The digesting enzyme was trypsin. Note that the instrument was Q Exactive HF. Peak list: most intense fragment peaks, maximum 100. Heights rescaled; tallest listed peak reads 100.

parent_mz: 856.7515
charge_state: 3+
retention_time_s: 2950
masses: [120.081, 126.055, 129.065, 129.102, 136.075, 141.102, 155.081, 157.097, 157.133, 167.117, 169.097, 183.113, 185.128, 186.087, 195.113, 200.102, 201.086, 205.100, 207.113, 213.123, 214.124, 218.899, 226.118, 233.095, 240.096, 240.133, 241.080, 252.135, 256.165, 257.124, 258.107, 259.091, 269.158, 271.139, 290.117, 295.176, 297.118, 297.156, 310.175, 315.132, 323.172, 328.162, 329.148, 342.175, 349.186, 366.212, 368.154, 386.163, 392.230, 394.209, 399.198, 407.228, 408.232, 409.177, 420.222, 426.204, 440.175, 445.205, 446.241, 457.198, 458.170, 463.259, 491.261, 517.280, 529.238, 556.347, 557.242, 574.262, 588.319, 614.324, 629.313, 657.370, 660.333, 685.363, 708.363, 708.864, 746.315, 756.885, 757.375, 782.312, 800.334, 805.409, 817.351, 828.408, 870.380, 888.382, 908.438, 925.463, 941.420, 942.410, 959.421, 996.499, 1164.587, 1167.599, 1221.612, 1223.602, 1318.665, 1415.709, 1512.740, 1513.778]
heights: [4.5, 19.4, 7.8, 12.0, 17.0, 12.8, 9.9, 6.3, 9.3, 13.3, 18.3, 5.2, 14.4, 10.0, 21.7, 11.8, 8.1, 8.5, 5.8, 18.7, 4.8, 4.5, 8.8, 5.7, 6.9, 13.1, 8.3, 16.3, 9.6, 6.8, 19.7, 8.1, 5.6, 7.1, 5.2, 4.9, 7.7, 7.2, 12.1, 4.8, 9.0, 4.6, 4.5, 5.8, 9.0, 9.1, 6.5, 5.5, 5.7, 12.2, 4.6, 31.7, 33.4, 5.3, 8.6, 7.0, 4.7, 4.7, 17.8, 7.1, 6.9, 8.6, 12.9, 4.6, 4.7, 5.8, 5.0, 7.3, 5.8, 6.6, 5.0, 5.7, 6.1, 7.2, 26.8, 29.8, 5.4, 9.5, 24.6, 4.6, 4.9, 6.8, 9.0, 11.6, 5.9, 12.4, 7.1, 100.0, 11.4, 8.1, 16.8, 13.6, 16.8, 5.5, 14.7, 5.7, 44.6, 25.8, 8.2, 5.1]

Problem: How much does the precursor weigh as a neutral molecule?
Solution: 2567.233 Da, from (m/z − 1.00728) × 3.

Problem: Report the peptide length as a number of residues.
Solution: Residue count: 28.

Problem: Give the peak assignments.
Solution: 200.102 (int GAA), 205.100 (a2), 226.118 (int GPA), 233.095 (b2), 240.133 (int AAP), 252.135 (int PPG), 271.139 (int GAAA), 290.117 (b3), 297.156 (int GPAA), 315.132 (int DGAA), 323.172 (int PGPA), 342.175 (int GANV), 349.186 (int PPPG), 386.163 (int NVDG), 394.209 (int PGPAA), 420.222 (int PPGPA), 426.204 (y4-NH3), 446.241 (int PPPPG), 458.170 (b5-NH3), 491.261 (int PPGPAA), 517.280 (int PPPGPA), 557.242 (b6-NH3), 574.262 (b6), 629.313 (y5), 708.363 (y15 2+), 708.864 (y15 2+ iso1), 746.315 (b8), 756.885 (y16 2+), 757.375 (y7), 800.334 (b9-NH3), 805.409 (y17 2+), 817.351 (b9), 828.408 (y8), 870.380 (b10-H2O), 888.382 (b10), 908.438 (y9-NH3), 925.463 (y9), 941.420 (b11-H2O), 942.410 (b11-NH3), 959.421 (b11), 996.499 (y10), 1164.587 (y12), 1221.612 (y13), 1318.665 (y14), 1415.709 (y15)

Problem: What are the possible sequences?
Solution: TMGANVDGAAAPPPPGPAAPAGAWNGPR 0.99

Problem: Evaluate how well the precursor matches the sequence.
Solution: The expected m/z is 856.7519, making the error -0.5 ppm.